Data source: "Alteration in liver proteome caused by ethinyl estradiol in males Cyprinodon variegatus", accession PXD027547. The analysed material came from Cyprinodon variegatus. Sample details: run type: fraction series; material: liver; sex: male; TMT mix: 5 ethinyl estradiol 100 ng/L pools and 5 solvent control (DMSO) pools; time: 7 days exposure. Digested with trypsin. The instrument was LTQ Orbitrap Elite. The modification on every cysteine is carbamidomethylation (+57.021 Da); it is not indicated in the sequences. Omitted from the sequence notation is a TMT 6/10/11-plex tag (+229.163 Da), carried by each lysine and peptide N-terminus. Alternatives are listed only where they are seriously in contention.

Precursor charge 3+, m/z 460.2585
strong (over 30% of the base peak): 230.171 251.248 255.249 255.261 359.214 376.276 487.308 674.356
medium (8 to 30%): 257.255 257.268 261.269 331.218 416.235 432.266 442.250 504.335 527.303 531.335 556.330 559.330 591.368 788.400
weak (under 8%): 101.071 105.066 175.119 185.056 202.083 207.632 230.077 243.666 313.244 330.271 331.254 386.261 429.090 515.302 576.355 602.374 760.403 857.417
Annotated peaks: immonium Q = 101.071 | internal NS = 202.083 | internal DN = 230.077 | intact tag = 230.171 | a1 = 331.218 | b1 = 359.214 | y1 = 376.276 | a2 = 432.266 | b2-H2O = 442.250 | y2-NH3 = 487.308 | y2 = 504.335 | a3 = 531.335 | b3 = 559.330 | y3 = 591.368 | b4 = 674.356 | a5 = 760.403 | b5 = 788.400 | b6-H2O = 857.417
Possible peptides:
1. ETVDNSQK	99%
Modified residues: only the fixed ones
Monoisotopic mass: 1377.7506 Da
Precursor error: +2.3 ppm
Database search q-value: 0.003
Source protein: Tyrosine 3-monooxygenase/tryptophan 5-monooxygenase activation protein beta (A0A3Q2DUI8)
Species: Cyprinodon variegatus
Neutral mass: 1377.754 Da
Residues whose order the peaks leave open: T2-V3